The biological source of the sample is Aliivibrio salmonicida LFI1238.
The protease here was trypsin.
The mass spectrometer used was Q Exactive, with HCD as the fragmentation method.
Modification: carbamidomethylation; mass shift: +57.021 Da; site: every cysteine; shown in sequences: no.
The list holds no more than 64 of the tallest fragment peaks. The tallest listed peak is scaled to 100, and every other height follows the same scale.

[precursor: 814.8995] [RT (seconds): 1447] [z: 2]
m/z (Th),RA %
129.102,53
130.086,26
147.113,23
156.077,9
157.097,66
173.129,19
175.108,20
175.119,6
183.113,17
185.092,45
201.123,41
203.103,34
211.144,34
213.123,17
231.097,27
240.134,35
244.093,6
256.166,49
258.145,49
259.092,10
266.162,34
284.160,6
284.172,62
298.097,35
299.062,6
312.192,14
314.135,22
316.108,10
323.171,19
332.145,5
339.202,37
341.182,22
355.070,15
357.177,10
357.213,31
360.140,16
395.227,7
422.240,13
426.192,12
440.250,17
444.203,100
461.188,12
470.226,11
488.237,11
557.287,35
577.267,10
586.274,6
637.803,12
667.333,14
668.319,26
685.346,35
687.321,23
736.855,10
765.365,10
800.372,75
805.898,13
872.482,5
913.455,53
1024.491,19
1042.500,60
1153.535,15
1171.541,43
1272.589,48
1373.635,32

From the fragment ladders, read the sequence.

Precursor at m/z 814.8995 and 2+, hence neutral mass 1627.784 Da.

Stepping through the y ions from the C-terminus, beginning from water plus a proton (19.018):
y1 147.113: +128.095 = K
y2 284.172: +137.059 = H
y3 444.203: +160.031 = C(+57.02)
y4 557.287: +113.084 = L/I
y5 685.346: +128.059 = Q
y6 800.372: +115.026 = D
y7 913.455: +113.083 = L/I
y8 1042.500: +129.045 = E
y9 1171.541: +129.041 = E
y10 1272.589: +101.048 = T
y11 1373.635: +101.046 = T
Gap between the last y ion and the whole peptide (MH+): 255.16 = a mass that would fit R + V

Start at 1.007 (a proton) and follow the b series from the N-terminus:
b(n) 157.097: +156.090 = a mass that would fit R, or G + V
b(n) 256.166: +99.069 = V
b(n) 357.213: +101.047 = T

From these steps alone: <156.090>VTTEELDQLCHK. Any L could be I.

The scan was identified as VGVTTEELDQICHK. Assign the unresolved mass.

156.090 = VG (calculated 156.090)
Whole peptide: calculated 1627.788 Da, measured 1627.784.

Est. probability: 0.99
Matched peaks:
y3: 444.203
y6: 800.372
b2: 157.097
y2: 284.172
y8: 1042.500
a2: 129.102
y7: 913.455
internal-GVT: 258.145
b3: 256.166
y10: 1272.589
internal-TT-18: 185.092
y9: 1171.541
internal-VT: 201.123
b4-18: 339.202
internal-GVT-18: 240.134
y5: 685.346
y4: 557.287
internal-CH: 298.097
internal-TT: 203.103
y2-18: 266.162
y11: 1373.635
b4: 357.213
internal-TE: 231.097
y5-17: 668.319
y1-17: 130.086
y1: 147.113
y11^2+: 687.321
internal-TTE-18: 314.135
internal-TT-28: 175.108
internal-VT-28: 173.129
y8-18: 1024.491
b5-18: 440.250
internal-VT-18: 183.113
internal-TEE: 360.140
y9-18: 1153.535
p-18^2+: 805.898
y3-18: 426.192
internal-TTEE: 461.188
internal-LDQ: 357.177
y9-18^2+: 577.267
internal-EE: 259.092
y12^2+: 736.855
y13^2+: 765.365
internal-DQ: 244.093
y9^2+: 586.274
internal-TTE: 332.145